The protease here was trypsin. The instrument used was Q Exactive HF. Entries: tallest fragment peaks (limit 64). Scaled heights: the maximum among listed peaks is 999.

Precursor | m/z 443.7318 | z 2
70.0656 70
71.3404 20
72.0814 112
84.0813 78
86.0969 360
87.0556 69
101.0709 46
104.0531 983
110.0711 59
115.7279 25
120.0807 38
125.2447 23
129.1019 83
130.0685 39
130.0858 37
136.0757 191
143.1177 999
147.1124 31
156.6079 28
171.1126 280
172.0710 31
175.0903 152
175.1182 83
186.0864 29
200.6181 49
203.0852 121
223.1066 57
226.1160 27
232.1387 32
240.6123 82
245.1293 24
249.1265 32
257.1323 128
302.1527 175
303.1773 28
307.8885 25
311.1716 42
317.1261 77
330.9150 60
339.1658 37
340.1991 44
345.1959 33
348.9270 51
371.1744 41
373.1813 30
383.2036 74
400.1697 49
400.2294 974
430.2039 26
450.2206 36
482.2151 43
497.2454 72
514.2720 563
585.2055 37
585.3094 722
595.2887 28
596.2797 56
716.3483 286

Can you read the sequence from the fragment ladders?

Given a precursor m/z of 443.7318 and a charge of 2+, the neutral mass equals 885.449 Da.

y ions, from the C-terminus, starting at water plus a proton (19.018):
y1 175.1182: +156.1004 = R
y2 232.1387: +57.0205 = G
y3 303.1773: +71.0386 = A
y4 400.2294: +97.0521 = P
y5 514.2720: +114.0426 = N
y6 585.3094: +71.0374 = A
y7 716.3483: +131.0389 = M
Delta (MH+ - last y): 170.11 = a gap that may be A + V, or G + L/I (this step gives no order)

b-ion series, N-terminus onward, starting at 1.007 (a proton):
b2 171.1126: +170.1053 = a gap that may be A + V, or G + L/I (this step gives no order)
b3 302.1527: +131.0401 = M

Together the steps give <gap 170.1053>MANPAGR, with each open stretch written as its mass.

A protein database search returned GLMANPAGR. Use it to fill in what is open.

170.1053 Da is GL, whose residues add up to 170.106.
Total: 885.449 Da calculated, 885.449 Da from the precursor.

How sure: 0.99
Peak annotations: 70.0656 is immonium P, 86.0969 is immonium L/I, 87.0556 is immonium N, 104.0531 is immonium M, 143.1177 is a2+, 171.1126 is b2+, 175.0903 is int. MA-CO, 175.1182 is y1+, 186.0864 is int. AN, 200.6181 is y4++, 203.0852 is int. MA, 226.1160 is int. PAG, 232.1387 is y2+, 245.1293 is int. LM, 249.1265 is y5-NH3++, 302.1527 is b3+, 303.1773 is y3+, 317.1261 is int. MAN, 383.2036 is y4-NH3+, 400.2294 is y4+, 497.2454 is y5-NH3+, 514.2720 is y5+, 585.3094 is y6+, 716.3483 is y7+